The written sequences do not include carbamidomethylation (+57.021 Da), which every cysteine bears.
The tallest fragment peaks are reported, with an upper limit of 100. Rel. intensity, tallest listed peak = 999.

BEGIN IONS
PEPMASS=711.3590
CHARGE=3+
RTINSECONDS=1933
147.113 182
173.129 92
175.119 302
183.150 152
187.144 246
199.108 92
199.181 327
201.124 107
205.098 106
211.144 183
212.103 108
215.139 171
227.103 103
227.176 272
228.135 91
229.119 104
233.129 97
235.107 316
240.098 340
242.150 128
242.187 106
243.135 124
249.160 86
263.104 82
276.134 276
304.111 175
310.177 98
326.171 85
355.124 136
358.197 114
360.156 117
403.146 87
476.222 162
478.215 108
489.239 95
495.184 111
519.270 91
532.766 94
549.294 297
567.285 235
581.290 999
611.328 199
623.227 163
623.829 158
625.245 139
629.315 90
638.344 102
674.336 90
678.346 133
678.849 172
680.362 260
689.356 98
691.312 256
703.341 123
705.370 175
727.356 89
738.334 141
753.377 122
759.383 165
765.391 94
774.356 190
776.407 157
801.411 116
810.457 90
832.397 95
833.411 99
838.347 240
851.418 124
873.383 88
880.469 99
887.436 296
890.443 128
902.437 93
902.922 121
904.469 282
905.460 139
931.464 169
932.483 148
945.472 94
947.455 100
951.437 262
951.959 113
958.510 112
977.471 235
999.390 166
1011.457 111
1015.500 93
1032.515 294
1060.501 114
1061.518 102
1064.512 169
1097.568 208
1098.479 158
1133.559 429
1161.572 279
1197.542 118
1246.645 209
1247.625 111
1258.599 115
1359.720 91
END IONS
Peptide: EQDGTEILIGVSHDGVATYK (0.90)
Molecular formula: C92H146N24O34
Calculated monoisotopic mass: 2131.0433 Da
Precursor error: +5.5 ppm
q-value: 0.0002
Residues the ladder does not order: E1-D3, G4-I7, G10-V11, G15-T18
Fragment annotation:
147.113	y1
240.098	b2-H2O
310.177	y2
355.124	b3-H2O
489.239	y9^2
567.285	y11^2
623.829	y12^2
638.344	y6
680.362	y13^2
753.377	y7
880.469	y17^2
890.443	y8
977.471	y9
1133.559	y11
1246.645	y12
1359.720	y13
Likely co-fragmented peptide: DFPLLM(+15.99)SHYER, charge 2, m/z 712.33; its peaks: y1 175.119, b2 263.104, b3 360.156, y5 691.312, y7 951.437, y9 1161.572

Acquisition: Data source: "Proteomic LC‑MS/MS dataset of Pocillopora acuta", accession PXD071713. Taxonomy: Pocillopora acuta. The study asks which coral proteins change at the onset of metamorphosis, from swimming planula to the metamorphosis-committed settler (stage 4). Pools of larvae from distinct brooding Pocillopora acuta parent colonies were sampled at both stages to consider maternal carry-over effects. The sample: material: whole larvae (pool of 10); time: stage 4 settler. Proteolytic enzyme: trypsin. Instrument: Q Exactive HF (fragmentation by HCD).